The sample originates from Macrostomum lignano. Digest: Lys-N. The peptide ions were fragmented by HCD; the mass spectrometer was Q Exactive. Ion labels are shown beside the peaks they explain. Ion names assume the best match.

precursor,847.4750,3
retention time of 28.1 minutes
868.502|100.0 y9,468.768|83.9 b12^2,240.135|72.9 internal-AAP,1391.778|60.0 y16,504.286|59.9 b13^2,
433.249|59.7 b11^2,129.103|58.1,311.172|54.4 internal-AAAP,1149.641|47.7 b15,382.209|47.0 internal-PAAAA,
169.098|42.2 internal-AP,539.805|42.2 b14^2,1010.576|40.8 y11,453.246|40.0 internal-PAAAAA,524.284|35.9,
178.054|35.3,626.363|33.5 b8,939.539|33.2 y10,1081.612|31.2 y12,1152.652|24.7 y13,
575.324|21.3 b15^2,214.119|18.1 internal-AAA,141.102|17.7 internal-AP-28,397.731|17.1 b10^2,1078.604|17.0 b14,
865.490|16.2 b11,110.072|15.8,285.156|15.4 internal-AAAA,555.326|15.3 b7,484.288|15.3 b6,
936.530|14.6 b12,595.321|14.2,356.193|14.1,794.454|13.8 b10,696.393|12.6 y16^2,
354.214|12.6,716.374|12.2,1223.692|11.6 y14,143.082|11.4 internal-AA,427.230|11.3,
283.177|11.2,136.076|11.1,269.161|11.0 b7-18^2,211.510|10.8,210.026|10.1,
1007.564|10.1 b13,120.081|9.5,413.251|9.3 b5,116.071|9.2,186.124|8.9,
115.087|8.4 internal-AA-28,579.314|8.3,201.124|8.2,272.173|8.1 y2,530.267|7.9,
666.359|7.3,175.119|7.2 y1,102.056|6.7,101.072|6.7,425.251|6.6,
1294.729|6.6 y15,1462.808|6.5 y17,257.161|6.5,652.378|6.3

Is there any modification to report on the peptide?
None.

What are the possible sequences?
KAAAAAAAPAAAAAAPAAAAAAPAAAASKPR (prob. 0.99)

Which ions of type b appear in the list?
b5, b6, b7, b8, b10, b11, b12, b13, b14 and b15.

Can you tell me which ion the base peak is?
That peak, m/z 868.502, is y9: the last 9 residues (PAAAASKPR), charge 1+.

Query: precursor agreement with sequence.
m/z calculated: 847.4734. Resulting error: +1.9 ppm.